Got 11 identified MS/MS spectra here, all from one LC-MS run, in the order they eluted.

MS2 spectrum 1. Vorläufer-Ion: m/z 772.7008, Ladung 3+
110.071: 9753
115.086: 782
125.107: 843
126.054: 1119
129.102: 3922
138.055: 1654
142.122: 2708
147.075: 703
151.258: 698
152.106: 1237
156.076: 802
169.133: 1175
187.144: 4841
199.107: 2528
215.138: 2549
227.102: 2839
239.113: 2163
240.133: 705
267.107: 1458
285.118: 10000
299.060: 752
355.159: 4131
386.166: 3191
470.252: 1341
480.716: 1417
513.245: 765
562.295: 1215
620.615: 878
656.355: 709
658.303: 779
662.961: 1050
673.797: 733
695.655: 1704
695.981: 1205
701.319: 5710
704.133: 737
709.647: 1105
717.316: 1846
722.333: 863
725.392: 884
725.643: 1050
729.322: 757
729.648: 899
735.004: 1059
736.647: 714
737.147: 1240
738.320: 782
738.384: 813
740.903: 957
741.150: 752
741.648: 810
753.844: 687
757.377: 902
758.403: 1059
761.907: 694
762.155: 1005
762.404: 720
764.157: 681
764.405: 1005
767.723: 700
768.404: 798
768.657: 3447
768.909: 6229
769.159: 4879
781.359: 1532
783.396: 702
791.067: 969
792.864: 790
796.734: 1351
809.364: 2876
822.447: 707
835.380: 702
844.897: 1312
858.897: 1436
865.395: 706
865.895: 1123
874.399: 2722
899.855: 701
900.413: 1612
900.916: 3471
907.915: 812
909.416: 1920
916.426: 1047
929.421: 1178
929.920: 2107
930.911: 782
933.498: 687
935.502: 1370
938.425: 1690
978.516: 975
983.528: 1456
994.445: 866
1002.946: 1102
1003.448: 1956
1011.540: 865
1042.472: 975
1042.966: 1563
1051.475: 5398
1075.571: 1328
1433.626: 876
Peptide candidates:
#1 LTPEQWKSHRSYSCQVTHE [99%]
Labelled peaks: immonium H = 110.071, a2 = 187.144, b2 = 215.138, y2-H2O = 267.107, y2 = 285.118, internal PEQ = 355.159, y3 = 386.166, y11²⁺ = 673.797, y17³⁺ = 701.319, y12²⁺ = 717.316, y18³⁺ = 735.004, b12²⁺ = 757.377, y13²⁺ = 781.359, y14-H2O²⁺ = 865.395, y14-H2O²⁺ isotope = 865.895, y14²⁺ = 874.399, b15-NH3²⁺ = 907.915, b15²⁺ = 916.426, y15-H2O²⁺ = 929.421, y15-NH3²⁺ = 929.920, y15²⁺ = 938.425, y16-NH3²⁺ = 994.445, y16²⁺ = 1002.946, y16²⁺ isotope = 1003.448, y17-H2O²⁺ = 1042.472, y17-NH3²⁺ = 1042.966, y17²⁺ = 1051.475, y12 = 1433.626

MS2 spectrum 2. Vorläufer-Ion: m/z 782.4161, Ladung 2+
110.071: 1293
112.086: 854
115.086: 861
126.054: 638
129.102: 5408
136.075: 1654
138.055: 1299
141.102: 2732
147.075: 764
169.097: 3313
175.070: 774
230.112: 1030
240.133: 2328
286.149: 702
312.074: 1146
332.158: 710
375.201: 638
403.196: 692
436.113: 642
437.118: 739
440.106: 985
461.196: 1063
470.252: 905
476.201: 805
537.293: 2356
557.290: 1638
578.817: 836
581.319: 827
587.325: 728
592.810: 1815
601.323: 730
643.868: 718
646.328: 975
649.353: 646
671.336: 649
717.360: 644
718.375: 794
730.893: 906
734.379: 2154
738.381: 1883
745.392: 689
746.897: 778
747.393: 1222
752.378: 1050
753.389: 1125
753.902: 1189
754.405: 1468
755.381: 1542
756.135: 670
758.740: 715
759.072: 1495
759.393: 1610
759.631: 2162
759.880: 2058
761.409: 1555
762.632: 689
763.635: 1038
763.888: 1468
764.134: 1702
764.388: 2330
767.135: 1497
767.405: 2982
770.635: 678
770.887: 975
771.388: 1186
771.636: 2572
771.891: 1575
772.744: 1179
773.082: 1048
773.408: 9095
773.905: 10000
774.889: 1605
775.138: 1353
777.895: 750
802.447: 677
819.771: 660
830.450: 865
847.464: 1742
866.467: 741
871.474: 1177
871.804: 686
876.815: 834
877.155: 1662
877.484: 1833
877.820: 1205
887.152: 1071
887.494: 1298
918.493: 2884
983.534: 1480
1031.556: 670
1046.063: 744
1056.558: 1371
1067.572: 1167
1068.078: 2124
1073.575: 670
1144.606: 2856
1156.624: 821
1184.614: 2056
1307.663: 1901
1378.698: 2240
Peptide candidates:
#1 APAYSRALSRQLSSG [99%]
Labelled peaks: immonium R-NH3 = 112.086, immonium Y = 136.075, a2 = 141.102, b2 = 169.097, b3 = 240.133, internal PAY = 332.158, a4 = 375.201, b4 = 403.196, b10²⁺ = 537.293, y11²⁺ = 581.319, b11-NH3²⁺ = 592.810, b11²⁺ = 601.323, b6 = 646.328, b12-NH3²⁺ = 649.353, b7 = 717.360, y7 = 734.379, y14-NH3²⁺ = 738.381, y14²⁺ = 746.897, y14²⁺ isotope = 747.393, precursor-H2O²⁺ = 773.408, precursor-NH3²⁺ = 773.905, b8 = 830.450, y8 = 847.464, y9 = 918.493, b10-NH3 = 1056.558, b10 = 1073.575, y11-NH3 = 1144.606, b11-NH3 = 1184.614, y12-NH3 = 1307.663, y13-NH3 = 1378.698

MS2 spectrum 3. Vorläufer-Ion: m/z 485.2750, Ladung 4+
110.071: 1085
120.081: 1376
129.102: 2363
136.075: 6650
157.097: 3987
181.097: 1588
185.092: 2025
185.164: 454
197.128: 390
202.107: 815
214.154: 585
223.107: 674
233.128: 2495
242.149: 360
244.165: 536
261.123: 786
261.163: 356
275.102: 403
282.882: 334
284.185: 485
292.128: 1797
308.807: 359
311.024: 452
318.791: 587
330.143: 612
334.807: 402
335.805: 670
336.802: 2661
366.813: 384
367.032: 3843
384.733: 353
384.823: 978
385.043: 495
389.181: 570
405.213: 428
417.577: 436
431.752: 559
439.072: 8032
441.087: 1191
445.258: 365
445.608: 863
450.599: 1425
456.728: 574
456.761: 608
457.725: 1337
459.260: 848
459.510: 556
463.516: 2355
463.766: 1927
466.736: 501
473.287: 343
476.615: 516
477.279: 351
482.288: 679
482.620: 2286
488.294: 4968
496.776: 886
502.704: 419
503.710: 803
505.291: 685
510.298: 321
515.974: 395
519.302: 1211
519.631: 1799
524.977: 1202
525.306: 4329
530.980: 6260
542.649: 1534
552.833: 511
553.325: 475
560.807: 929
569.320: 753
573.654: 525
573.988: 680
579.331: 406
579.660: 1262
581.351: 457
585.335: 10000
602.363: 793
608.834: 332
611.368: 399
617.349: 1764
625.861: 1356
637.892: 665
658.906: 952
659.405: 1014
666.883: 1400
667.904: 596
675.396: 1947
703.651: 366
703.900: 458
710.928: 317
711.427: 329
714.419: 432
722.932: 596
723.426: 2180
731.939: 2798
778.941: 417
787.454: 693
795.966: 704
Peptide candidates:
#1 SPYQLVLQHSRLRGRQ [90%]
Labelled peaks: immonium H = 110.071, immonium Y = 136.075, a2 = 157.097, b2 = 185.092, internal QL-CO = 214.154, internal PY-CO = 233.128, internal QL = 242.149, internal PY = 261.123, internal YQ = 292.128, b3-H2O = 330.143, y6-NH3²⁺ = 384.733, internal PYQ = 389.181, internal YQL = 405.213, y10³⁺ = 417.577, y11³⁺ = 450.599, y15⁴⁺ = 463.516, y15⁴⁺ isotope = 463.766, y12³⁺ = 488.294, y8-NH3²⁺ = 496.776, y8²⁺ = 505.291, y13³⁺ = 530.980, y9-NH3²⁺ = 560.807, y9²⁺ = 569.320, y14³⁺ = 585.335, y10-NH3²⁺ = 617.349, y10²⁺ = 625.861, y11-NH3²⁺ = 666.883, y11²⁺ = 675.396, internal PYQLVL = 714.419, y12-H2O²⁺ = 722.932, y12-NH3²⁺ = 723.426, y12²⁺ = 731.939, y13-NH3²⁺ = 787.454, y13²⁺ = 795.966

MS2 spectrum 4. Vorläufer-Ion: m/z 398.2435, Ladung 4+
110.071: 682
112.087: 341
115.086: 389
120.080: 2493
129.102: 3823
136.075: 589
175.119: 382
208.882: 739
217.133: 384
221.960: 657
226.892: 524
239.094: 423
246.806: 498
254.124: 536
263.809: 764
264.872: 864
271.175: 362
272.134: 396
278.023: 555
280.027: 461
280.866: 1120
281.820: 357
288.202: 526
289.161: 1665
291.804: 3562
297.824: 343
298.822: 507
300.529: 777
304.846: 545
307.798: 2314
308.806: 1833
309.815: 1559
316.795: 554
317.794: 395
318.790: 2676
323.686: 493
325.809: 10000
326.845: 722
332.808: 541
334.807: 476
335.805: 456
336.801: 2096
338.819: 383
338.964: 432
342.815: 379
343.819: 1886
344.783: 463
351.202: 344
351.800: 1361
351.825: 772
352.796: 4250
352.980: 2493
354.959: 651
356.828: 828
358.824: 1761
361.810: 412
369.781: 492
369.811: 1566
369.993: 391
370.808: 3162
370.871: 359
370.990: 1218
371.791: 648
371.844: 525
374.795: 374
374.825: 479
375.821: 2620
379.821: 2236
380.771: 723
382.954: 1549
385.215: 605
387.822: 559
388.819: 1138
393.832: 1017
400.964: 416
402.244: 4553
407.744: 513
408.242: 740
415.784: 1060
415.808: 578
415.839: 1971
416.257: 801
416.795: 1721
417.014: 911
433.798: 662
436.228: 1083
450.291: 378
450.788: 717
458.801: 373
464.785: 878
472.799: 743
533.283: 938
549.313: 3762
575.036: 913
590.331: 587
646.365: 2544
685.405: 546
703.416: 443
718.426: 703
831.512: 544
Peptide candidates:
#1 KKTTMKIIPFNRL [99%]
Labelled peaks: immonium R-NH3 = 112.087, immonium F = 120.080, b2²⁺ = 129.102, y2-NH3 = 271.175, y2 = 288.202, y5²⁺ = 323.686, b6-NH3²⁺ = 351.202, y3-NH3 = 385.215, y3 = 402.244, b7-NH3²⁺ = 407.744, b7²⁺ = 416.257, b8²⁺ = 472.799, y4 = 549.313, b5 = 590.331, y5 = 646.365, b6 = 718.426, b7 = 831.512

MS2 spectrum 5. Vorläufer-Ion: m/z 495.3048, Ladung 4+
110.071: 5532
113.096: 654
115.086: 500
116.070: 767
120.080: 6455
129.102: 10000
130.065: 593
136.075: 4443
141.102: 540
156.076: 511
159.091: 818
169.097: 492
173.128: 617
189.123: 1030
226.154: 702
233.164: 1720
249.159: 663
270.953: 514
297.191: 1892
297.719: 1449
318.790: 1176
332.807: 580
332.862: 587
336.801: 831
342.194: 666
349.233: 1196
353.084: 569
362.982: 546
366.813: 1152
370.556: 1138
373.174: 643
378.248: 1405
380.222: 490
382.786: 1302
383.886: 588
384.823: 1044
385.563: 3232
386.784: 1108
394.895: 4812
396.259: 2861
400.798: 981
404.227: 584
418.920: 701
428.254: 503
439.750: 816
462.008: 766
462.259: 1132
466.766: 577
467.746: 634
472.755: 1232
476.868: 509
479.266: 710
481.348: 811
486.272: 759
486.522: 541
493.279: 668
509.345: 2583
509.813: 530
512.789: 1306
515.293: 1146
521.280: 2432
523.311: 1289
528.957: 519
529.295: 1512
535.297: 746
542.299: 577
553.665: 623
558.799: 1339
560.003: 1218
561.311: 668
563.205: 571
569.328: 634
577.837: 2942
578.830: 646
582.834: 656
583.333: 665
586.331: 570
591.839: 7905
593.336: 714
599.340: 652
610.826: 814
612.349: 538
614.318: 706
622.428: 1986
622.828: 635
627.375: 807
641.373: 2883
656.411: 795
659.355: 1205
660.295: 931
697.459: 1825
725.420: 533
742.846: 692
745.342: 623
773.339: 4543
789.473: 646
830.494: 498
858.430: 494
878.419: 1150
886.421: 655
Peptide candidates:
#1 RKTEAKAFLHVPAKVIIG [99%]
Labelled peaks: immonium H = 110.071, immonium F = 120.080, y2 = 189.123, internal PAK = 297.191, y7²⁺ = 349.233, b10³⁺ = 394.895, internal VPAK = 396.259, b8²⁺ = 466.766, internal PAKVI = 509.345, b4 = 515.293, b9²⁺ = 523.311, b10-H2O²⁺ = 582.834, b10-H2O²⁺ isotope = 583.333, b5 = 586.331, b10²⁺ = 591.839, internal PAKVII = 622.428, b11²⁺ = 641.373, y7 = 697.459, b13²⁺ = 725.420, b14²⁺ = 789.473, b15-NH3²⁺ = 830.494

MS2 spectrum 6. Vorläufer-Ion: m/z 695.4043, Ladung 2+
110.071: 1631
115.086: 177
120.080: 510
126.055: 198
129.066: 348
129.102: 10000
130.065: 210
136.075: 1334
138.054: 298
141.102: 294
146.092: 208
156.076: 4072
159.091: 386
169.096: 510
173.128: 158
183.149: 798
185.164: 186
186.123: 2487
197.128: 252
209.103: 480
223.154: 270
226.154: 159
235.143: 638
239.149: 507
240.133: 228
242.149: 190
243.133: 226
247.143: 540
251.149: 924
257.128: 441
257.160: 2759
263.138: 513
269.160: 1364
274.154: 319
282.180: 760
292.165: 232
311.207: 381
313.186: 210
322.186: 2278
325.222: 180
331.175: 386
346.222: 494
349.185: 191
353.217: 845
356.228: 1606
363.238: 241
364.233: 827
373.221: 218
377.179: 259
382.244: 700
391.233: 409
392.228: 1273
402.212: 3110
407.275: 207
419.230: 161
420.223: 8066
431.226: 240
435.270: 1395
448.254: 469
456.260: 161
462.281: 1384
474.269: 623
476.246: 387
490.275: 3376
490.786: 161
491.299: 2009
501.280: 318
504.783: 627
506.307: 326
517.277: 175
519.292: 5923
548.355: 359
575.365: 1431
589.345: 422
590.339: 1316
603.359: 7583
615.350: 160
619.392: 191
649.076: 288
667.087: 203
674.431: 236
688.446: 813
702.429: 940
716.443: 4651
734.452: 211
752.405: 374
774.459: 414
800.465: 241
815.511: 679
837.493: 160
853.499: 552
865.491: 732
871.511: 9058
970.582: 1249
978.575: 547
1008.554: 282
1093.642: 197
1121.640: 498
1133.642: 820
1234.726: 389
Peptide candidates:
#1 AGKYVPAIAHLIH [99%]
Labelled peaks: immonium H = 110.071, b2 = 129.066, immonium Y = 136.075, internal PA-CO = 141.102, y1 = 156.076, internal PA = 169.096, internal GK = 186.123, internal VP = 197.128, internal AH = 209.103, internal YV-CO = 235.143, b3-H2O = 239.149, b3-NH3 = 240.133, y2-H2O = 251.149, b3 = 257.160, internal YV = 263.138, y2 = 269.160, internal PAI = 282.180, internal KY = 292.165, internal IAH = 322.186, internal GKY = 349.185, internal PAIA = 353.217, y3-H2O = 364.233, y3 = 382.244, internal KYV = 391.233, a4 = 392.228, b4-H2O = 402.212, b4 = 420.223, internal YVPA = 431.226, internal IAHL = 435.270, internal GKYV = 448.254, internal PAIAH = 490.275, a5 = 491.299, b5-H2O = 501.280, b10²⁺ = 504.783, b5 = 519.292, y5 = 590.339, internal PAIAHL = 603.359, y7 = 774.459, b8 = 800.465, y9 = 970.582, b10 = 1008.554, a11 = 1093.642, b11 = 1121.640, y10 = 1133.642, b12 = 1234.726

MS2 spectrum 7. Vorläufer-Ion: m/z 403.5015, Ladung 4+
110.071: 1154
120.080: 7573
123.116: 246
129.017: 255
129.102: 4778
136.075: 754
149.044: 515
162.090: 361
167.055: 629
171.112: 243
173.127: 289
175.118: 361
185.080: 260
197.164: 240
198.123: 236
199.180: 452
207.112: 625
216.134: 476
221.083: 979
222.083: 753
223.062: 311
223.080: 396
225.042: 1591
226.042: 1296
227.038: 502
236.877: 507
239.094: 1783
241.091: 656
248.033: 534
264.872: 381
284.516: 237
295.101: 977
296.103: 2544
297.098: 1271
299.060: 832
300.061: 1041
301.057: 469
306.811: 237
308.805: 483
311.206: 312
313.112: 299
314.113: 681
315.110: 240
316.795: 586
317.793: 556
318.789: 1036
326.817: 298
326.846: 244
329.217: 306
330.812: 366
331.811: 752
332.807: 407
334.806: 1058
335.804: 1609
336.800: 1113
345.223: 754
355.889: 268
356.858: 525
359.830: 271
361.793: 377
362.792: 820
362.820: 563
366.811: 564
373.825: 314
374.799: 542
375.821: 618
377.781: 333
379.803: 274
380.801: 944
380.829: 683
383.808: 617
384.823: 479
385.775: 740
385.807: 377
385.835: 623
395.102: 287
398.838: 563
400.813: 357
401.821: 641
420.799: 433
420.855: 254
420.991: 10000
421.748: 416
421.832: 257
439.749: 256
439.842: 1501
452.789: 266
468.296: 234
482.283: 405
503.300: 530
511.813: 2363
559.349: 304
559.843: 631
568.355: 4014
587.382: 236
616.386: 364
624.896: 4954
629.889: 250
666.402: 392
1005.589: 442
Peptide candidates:
#1 FSKLLSLRALHLRG [99%]
Labelled peaks: immonium H = 110.071, immonium F = 120.080, a2 = 207.112, internal SKL-H2O = 311.206, internal SKL = 329.217, y3 = 345.223, y8²⁺ = 468.296, y4 = 482.283, y9-NH3²⁺ = 503.300, y9²⁺ = 511.813, y10-H2O²⁺ = 559.349, y10-NH3²⁺ = 559.843, y10²⁺ = 568.355, y11-NH3²⁺ = 616.386, y11²⁺ = 624.896, y6 = 666.402, y9-NH3 = 1005.589

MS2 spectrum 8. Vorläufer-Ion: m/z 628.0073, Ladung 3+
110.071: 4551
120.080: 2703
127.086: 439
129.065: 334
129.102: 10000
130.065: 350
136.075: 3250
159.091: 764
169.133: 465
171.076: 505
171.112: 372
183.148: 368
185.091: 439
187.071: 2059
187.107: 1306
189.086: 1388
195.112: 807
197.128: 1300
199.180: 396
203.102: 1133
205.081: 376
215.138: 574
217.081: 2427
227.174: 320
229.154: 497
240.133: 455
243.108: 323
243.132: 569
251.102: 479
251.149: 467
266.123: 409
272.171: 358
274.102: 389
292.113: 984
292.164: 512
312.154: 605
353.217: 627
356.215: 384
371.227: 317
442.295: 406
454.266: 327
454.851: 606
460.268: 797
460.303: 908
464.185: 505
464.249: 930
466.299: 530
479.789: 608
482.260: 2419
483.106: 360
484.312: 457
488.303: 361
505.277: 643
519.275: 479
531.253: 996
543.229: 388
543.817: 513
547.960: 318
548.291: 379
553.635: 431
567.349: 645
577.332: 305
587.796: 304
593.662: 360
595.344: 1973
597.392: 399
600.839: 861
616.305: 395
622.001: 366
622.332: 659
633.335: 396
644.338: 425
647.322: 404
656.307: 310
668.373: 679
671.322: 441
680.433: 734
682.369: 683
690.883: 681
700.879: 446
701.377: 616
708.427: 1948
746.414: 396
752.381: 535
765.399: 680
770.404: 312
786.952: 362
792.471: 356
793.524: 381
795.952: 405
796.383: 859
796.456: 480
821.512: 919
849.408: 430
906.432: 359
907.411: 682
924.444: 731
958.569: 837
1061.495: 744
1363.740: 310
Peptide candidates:
#1 [Gln->pyro-Glu]-QIKEIIIHQNYKVSEG [99%]
Labelled peaks: immonium H = 110.071, immonium Y = 136.075, y2-H2O = 187.071, internal VS = 187.107, internal SE-CO = 189.086, a2 = 197.128, internal II-CO = 199.180, y2 = 205.081, internal EI-CO = 215.138, internal SE = 217.081, internal II = 227.174, internal QN = 243.108, internal EI = 243.132, internal IH = 251.149, internal HQ = 266.123, y3-H2O = 274.102, y3 = 292.113, internal YK = 292.164, b3 = 353.217, internal EII = 356.215, internal IKE = 371.227, a4 = 454.266, b4-H2O = 464.249, b8²⁺ = 479.789, b4 = 482.260, internal IKEI = 484.312, internal NYKV = 505.277, y5 = 519.275, y9²⁺ = 531.253, internal HQNY = 543.229, b9²⁺ = 543.817, a5 = 567.349, b5-H2O = 577.332, y10²⁺ = 587.796, b5 = 595.344, b10²⁺ = 600.839, precursor-H2O³⁺ = 622.001, precursor-NH3³⁺ = 622.332, y11²⁺ = 644.338, a6 = 680.433, b11²⁺ = 682.369, y12²⁺ = 700.879, y12²⁺ isotope = 701.377, b6 = 708.427, b12²⁺ = 746.414, y13²⁺ = 765.399, b13-H2O²⁺ = 786.952, b13²⁺ = 795.952, y7 = 796.383, b13²⁺ isotope = 796.456, b7 = 821.512, y8-H2O = 906.432, y8-NH3 = 907.411, y8 = 924.444, b8 = 958.569, y9 = 1061.495, b11 = 1363.740

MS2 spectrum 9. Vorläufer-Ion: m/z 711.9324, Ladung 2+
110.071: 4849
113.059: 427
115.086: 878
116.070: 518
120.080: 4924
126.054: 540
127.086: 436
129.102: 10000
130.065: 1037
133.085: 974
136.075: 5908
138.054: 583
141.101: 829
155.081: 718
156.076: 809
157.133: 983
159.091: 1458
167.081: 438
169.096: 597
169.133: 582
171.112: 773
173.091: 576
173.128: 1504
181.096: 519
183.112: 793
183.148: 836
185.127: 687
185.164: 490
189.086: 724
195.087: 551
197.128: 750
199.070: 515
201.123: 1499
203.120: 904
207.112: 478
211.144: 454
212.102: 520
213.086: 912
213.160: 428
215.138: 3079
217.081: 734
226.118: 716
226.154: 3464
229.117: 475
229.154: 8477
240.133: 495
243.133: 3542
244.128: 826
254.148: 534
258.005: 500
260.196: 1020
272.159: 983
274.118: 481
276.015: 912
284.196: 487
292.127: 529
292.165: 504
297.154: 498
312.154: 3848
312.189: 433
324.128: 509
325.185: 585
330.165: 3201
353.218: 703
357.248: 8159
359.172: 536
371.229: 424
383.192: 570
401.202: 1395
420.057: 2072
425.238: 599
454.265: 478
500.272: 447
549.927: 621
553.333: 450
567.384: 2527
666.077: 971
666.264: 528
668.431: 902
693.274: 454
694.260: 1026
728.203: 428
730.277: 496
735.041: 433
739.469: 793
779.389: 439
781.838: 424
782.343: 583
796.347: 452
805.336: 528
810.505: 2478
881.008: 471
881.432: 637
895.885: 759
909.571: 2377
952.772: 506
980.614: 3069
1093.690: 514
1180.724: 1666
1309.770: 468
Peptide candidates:
#1 IESIAVAATPIPKL [99%]
Labelled peaks: a2 = 215.138, internal AAT-H2O = 226.118, b2 = 243.133, internal AAT = 244.128, internal SIA-H2O = 254.148, y2 = 260.196, internal SIA = 272.159, internal IAV = 284.196, b3-H2O = 312.154, internal TPI = 312.189, b3 = 330.165, y3 = 357.248, internal SIAV = 371.229, internal ESIA = 401.202, b4-H2O = 425.238, y5 = 567.384, y6 = 668.431, y7 = 739.469, y8 = 810.505, y9 = 909.571, y10 = 980.614, y11 = 1093.690, y12 = 1180.724, y13 = 1309.770

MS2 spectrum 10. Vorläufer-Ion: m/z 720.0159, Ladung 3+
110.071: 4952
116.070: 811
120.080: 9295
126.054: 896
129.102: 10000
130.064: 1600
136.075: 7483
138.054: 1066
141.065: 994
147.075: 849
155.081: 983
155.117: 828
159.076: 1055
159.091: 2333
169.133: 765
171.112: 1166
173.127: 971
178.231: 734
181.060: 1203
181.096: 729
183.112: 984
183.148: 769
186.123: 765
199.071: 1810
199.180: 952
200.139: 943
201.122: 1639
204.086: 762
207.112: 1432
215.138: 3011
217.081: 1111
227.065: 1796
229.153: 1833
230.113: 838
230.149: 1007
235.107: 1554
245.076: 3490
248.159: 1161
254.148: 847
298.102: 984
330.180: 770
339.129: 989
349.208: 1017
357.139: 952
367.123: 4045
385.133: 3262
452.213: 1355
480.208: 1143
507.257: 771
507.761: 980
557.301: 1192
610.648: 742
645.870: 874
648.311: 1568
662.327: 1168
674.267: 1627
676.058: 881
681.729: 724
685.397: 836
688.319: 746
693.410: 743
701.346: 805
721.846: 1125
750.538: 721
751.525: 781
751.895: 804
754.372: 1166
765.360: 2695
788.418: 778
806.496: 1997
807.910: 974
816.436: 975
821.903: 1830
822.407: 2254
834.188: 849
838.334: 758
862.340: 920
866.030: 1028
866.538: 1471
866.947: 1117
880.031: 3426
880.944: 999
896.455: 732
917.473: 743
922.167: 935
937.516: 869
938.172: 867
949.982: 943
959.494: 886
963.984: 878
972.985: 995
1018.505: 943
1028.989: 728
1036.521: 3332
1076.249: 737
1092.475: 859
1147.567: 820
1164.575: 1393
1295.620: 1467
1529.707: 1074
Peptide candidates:
#1 EDASLLSFMQGYMKHATKT [99%]
Labelled peaks: immonium H = 110.071, y2-NH3²⁺ = 116.070, immonium F = 120.080, immonium Y = 136.075, a2 = 217.081, b2-H2O = 227.065, y2-H2O = 230.149, b2 = 245.076, y2 = 248.159, b3-H2O = 298.102, y3 = 349.208, b4-H2O = 385.133, y5 = 557.301, y11²⁺ = 648.311, y6 = 685.397, y12²⁺ = 721.846, y13²⁺ = 765.360, y7 = 816.436, y14²⁺ = 821.903, y14²⁺ isotope = 822.407, y9-H2O = 1018.505, y9 = 1036.521, y10 = 1164.575, y11 = 1295.620, y13 = 1529.707

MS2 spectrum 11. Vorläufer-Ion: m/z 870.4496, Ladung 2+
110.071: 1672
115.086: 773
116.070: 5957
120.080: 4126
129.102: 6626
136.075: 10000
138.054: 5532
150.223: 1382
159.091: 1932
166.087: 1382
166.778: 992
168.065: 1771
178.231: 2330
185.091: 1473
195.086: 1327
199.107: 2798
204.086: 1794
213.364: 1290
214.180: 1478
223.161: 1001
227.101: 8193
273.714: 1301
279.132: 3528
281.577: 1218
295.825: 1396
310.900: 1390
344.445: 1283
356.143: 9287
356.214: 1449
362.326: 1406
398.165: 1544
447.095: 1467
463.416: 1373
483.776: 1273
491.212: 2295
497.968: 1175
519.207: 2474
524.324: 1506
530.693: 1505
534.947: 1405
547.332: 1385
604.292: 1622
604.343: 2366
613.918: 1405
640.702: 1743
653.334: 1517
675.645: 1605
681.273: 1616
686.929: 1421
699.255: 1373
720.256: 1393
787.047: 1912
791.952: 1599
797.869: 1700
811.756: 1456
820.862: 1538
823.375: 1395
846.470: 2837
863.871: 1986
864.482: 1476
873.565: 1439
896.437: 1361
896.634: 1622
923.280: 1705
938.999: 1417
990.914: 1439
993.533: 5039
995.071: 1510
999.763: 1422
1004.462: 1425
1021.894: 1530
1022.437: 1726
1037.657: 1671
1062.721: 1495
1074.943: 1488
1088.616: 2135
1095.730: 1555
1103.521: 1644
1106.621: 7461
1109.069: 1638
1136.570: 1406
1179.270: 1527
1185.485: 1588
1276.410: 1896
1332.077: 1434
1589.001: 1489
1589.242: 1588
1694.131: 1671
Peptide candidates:
#1 GGTFKLELFLPEEYP [90%]
Labelled peaks: y1 = 116.070, immonium F = 120.080, immonium Y = 136.075, y2 = 279.132, internal PEE = 356.143, y4-H2O = 519.207, b6 = 604.343, b8 = 846.470, b9 = 993.533, b10-H2O = 1088.616, b10 = 1106.621

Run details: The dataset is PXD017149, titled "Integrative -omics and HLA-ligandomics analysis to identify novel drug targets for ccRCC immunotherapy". The sample was sourced from Homo sapiens. HLA ligandomics of clear cell renal cell carcinoma tumors, paired non-tumor kidney tissue and benign tissues was used to find tumor-exclusive HLA-presented peptides. These were intersected with ccRCC-enriched pathway genes from transcriptomics to propose immunotherapy targets. No protease was added before measurement. The instrument in this experiment was LTQ Orbitrap; ions were fragmented by HCD.